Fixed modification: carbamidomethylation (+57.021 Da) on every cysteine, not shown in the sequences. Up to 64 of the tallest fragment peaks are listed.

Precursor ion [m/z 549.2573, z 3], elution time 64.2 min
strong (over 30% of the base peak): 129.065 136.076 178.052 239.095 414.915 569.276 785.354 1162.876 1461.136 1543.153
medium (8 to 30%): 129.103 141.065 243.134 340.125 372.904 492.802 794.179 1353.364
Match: AGNNYELVSEAGHER
ID confidence: 60%
Next best: none found
What each peak is: 785.354 (y7); 136.076 (Y immonium); 129.065 (b2); 569.276 (y5); 243.134 (int EL); 340.125 (b4-NH3)

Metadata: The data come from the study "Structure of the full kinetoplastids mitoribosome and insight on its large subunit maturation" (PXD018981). Species in the dataset: Leishmania tarentolae and Trypanosoma cruzi cruzi. Protein cleavage by trypsin. Note that the instrument was Q Exactive.